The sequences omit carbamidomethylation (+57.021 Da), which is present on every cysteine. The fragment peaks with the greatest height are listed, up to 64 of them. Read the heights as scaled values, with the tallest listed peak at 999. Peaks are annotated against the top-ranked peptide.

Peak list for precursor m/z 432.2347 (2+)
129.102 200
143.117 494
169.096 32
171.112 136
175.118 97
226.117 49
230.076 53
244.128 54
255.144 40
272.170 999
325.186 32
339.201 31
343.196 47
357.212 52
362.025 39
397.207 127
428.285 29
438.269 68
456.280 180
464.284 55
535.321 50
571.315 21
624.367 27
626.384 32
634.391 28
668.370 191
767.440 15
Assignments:
m/z 464.284: y4
m/z 535.321: y5
m/z 634.391: y6
m/z 230.076: b2
m/z 129.102: y1-H2O
Candidate: DNVAFGLK (confidence 90%)
Calculated mass: 862.4549 Da
Backbone bonds with an ion: 3 of 7
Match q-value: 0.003
Order not shown by the fragments: D1-N2, F5-K8

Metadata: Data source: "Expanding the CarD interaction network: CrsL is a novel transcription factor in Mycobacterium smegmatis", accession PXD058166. Sampled organism(s): Mycolicibacterium smegmatis. Anti-FLAG M2 resin immunoprecipitation from lysates, elution with 3x FLAG peptide, tryptic digestion; nanoLC on Acclaim PepMap100 50 cm column coupled to Orbitrap Fusion Lumos, label-free. The sample: material: cells; genotype: CarD-FLAG; treatment: anhydrotetracycline induction; dose: 1 ng/mL anhydrotetracycline; time: stationary phase (24 h); medium: Middlebrook 7H9 with 0.2% glycerol and 0.05% Tween 80; extract: anti-FLAG immunoprecipitation eluate. For digestion, trypsin was used. Fragment spectra were generated by HCD and measured on Orbitrap Fusion Lumos.